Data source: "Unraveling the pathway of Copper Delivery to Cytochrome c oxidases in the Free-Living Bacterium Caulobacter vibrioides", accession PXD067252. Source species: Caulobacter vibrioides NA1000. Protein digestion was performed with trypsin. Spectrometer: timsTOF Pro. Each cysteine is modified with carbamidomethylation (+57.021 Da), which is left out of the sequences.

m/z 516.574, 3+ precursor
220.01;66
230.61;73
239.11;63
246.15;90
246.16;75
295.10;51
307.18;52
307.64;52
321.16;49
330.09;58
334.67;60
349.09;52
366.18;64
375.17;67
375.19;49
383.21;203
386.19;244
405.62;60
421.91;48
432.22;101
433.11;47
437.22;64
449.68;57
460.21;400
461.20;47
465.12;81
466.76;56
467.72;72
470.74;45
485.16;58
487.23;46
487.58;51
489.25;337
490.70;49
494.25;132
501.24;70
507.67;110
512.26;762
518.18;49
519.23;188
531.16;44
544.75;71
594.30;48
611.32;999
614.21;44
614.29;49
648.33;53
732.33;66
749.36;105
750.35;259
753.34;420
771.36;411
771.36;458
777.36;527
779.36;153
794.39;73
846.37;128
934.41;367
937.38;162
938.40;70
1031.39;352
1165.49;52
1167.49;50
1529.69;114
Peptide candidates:
1. RSSEGPYCVEHAR 99%
Molecular formula: C63H98N22O22S
Cleavages seen: 7 of 12
Protein: Cell cycle regulatory protein GcrA (gcrA, A0A0H3C9J4)
Protein positions: 136-148
Measured neutral mass: 1546.700 Da
Fragment ions:
220.01;66 ?
230.61;73 b4 2+
239.11;63 ?
246.15;90 ?
246.16;75 y2
295.10;51 ?
307.18;52 ?
307.64;52 ?
321.16;49 ?
330.09;58 ?
334.67;60 ?
349.09;52 ?
366.18;64 y3-NH3
375.17;67 ?
375.19;49 ?
383.21;203 y3
386.19;244 y6 2+
405.62;60 ?
421.91;48 ?
432.22;101 ?
433.11;47 ?
437.22;64 internal VEHA
449.68;57 ?
460.21;400 b4
461.20;47 ?
465.12;81 ?
466.76;56 ?
467.72;72 y7 2+
470.74;45 ?
485.16;58 ?
487.23;46 ?
487.58;51 ?
489.25;337 ?
490.70;49 ?
494.25;132 y4-H2O
501.24;70 ?
507.67;110 ?
512.26;762 y4
518.18;49 ?
519.23;188 ?
531.16;44 ?
544.75;71 y9 2+
594.30;48 y5-NH3
611.32;999 y5
614.21;44 ?
614.29;49 b6
648.33;53 ?
732.33;66 ?
749.36;105 a7
750.35;259 ?
753.34;420 y6-H2O
771.36;411 y6
771.36;458 ?
777.36;527 b7
779.36;153 ?
794.39;73 ?
846.37;128 ?
934.41;367 y7
937.38;162 b8
938.40;70 ?
1031.39;352 ?
1165.49;52 b10
1167.49;50 ?
1529.69;114 ?